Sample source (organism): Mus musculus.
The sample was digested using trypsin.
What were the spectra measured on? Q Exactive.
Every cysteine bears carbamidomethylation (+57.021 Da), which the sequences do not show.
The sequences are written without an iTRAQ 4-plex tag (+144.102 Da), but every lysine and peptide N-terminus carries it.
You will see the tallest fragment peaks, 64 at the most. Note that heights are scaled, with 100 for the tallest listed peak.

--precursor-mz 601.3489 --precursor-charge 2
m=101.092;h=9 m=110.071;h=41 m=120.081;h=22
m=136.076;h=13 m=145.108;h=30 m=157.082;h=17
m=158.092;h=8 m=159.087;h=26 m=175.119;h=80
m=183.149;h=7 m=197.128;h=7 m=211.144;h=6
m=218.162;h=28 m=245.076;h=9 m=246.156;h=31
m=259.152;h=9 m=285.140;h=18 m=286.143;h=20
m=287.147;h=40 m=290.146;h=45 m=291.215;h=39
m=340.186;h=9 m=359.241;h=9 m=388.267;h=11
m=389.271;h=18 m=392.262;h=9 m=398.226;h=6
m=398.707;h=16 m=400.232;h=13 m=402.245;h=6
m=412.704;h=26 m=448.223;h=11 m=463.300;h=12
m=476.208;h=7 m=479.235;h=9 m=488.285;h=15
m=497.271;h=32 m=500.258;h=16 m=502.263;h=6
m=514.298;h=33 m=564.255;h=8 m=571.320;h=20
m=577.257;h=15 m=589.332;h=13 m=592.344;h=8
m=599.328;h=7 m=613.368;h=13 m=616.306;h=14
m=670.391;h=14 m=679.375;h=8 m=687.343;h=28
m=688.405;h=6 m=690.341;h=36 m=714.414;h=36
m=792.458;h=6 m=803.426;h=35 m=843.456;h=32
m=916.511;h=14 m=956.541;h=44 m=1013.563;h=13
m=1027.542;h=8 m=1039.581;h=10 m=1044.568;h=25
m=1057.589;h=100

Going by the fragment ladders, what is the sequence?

With a charge of 2+, the precursor at m/z 601.3489 amounts to 1200.683 Da as a neutral molecule.

y series, read from the C-terminus, starting from water plus a proton (19.018):
y1 175.119: +156.101 = R
y? 514.298: +339.179 = a gap, not read here
y? 613.368: +99.070 = V
y? 714.414: +101.046 = T
y? 843.456: +129.042 = E
y? 956.541: +113.085 = L/I
Mass difference, last y ion to MH+: 245.15 = T with the terminal +144.10

b-ion series, N-terminus onward, starting at 1.007 (a proton):
b1 246.156: +245.149 = T with the terminal +144.10
b2 359.241: +113.085 = L/I
b3 488.285: +129.044 = E
b4 589.332: +101.047 = T
b5 688.405: +99.073 = V

These steps get as far as TLETV[339.179]R, leaving the gaps open. Read L as L or I.

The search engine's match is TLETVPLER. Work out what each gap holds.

PLE weighs 339.179, for the gap of 339.179.
Whole peptide: calculated 1200.684 Da, measured 1200.683.

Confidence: 99%
Fragment ions: 175.119 is y1; 956.541 is y8; 714.414 is y6; 514.298 is y4; 497.271 is y4-NH3; 843.456 is y7; 246.156 is b1; 145.108 is intact tag; 218.162 is a1; 571.320 is b4-H2O; 488.285 is b3; 670.391 is b5-H2O; 613.368 is y5; 589.332 is b4; 340.186 is int. PLE; 359.241 is b2; 158.092 is y1-NH3; 592.344 is parent-H2O^2; 688.405 is b5